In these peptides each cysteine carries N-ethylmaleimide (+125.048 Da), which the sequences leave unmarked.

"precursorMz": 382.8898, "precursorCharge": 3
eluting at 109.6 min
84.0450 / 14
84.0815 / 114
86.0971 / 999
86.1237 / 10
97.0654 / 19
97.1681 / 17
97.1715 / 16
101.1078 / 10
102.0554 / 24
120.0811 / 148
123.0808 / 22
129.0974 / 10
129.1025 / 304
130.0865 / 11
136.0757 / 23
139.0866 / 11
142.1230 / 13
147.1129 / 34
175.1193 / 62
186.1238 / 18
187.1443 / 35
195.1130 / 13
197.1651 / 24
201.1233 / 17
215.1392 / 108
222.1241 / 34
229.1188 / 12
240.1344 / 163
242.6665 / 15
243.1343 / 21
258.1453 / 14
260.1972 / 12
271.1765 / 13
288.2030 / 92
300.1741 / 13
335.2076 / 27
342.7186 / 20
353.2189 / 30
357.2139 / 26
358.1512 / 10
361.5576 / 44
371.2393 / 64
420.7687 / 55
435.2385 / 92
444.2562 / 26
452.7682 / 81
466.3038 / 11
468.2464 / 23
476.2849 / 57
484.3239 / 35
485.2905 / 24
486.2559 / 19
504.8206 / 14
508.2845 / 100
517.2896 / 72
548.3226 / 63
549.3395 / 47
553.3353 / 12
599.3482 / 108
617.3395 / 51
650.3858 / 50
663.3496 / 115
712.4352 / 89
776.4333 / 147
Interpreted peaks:
86.0971,L/I immonium
240.1344,int(EK-H2O)
776.4333,y6
663.3496,y5
84.0815,K-NH3 immonium
215.1392,a2
599.3482,y5-CH4SO
508.2845,y8-H2O²⁺
435.2385,y3
288.2030,y2
712.4352,y6-CH4SO
452.7682,y7²⁺
517.2896,y8²⁺
371.2393,y3-CH4SO
548.3226,y4
175.1193,y1
420.7687,y7-CH4SO²⁺
361.5576,precursor-CH4SO³⁺
484.3239,y4-CH4SO
353.2189,b3-H2O
357.2139,int(KLD)
444.2562,y7-NH3²⁺
102.0554,E immonium
485.2905,y8-CH4SO²⁺
243.1343,b2
486.2559,int(EKLD)
201.1233,int(LD-CO)
258.1453,int(EK)
84.0450,E-H2O immonium
300.1741,b5²⁺
271.1765,y2-NH3
229.1188,int(LD)
466.3038,b4-H2O
101.1078,K immonium
First choice: LEKLDIM[Oxidation]IR
Chance of being right: 99%
Could also be: n/a
Formula: C50H91N13O15S; Precursor mass error: -0.2 ppm; Share of listed intensity explained: 72%; Cleavages seen: 8 of 8; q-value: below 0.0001; Source protein: AP complex subunit beta (AP-1-2beta, Q24253); Organism: Drosophila melanogaster; Measured neutral mass: 1145.648 Da; Order taken from the database: none

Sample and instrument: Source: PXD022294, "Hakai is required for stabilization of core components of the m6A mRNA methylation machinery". The sample under study is from Drosophila melanogaster. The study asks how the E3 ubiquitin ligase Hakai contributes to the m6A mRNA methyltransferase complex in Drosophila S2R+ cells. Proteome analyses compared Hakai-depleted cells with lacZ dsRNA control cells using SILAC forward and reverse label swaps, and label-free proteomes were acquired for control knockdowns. Sample conditions: strain: S2R+; material: cells; genotype: control knockdown (lacZ dsRNA). Protease for the digest: trypsin. Measured on Q Exactive Plus (HCD).